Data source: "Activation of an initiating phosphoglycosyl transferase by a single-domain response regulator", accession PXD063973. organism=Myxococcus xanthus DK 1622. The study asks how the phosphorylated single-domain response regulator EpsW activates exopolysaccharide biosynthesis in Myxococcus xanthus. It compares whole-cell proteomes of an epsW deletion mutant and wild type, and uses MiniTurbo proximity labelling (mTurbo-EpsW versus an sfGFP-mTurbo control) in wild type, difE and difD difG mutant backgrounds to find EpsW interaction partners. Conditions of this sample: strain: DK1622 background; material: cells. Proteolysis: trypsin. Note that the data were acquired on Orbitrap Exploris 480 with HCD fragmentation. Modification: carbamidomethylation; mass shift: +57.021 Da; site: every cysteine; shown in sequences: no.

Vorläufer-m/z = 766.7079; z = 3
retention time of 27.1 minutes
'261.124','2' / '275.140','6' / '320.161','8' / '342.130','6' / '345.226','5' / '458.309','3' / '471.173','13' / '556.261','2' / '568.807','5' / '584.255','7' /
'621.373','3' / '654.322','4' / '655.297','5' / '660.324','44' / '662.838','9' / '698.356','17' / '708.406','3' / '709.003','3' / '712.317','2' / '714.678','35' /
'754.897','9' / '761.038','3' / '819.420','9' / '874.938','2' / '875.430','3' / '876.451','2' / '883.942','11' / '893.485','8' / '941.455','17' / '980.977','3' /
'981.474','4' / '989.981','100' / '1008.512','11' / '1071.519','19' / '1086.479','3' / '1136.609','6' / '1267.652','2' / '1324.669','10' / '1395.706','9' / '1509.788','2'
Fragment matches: 261.124 [internal YP], 320.161 [b3+], 342.130 [internal PDE], 345.226 [y3+], 458.309 [y4+], 471.173 [internal PDEE], 568.807 [y10++], 584.255 [internal PDEEI], 621.373 [y5+], 654.322 [y12-NH3++], 655.297 [internal PDEEIA], 660.324 [y18+++], 662.838 [y12++], 698.356 [y13++], 708.406 [y6+], 714.678 [y19+++], 754.897 [y14++], 761.038 [precursor-NH3+++], 819.420 [y15++], 874.938 [y16-H2O++], 875.430 [y16-NH3++], 876.451 [y8-NH3+], 883.942 [y16++], 893.485 [y8+], 941.455 [y17++], 980.977 [y18-H2O++], 981.474 [y18-NH3++], 989.981 [y18++], 1008.512 [y9+], 1071.519 [y19++], 1136.609 [y10+], 1267.652 [y11+], 1324.669 [y12+], 1395.706 [y13+]
Putative peptide: GVYPDEEIAGMKDQGSYLGLR (very strong)
Modifications: none; Chemical formula: C100H156N26O34S; Calculated monoisotopic mass: 2297.0998 Da; Intensity explained: 96%; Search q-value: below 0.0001; Taxon: Myxococcus xanthus; Precursor neutral mass: 2297.102 Da; Stretches of unproven order: G1-V2, Q14-G15, G19-R21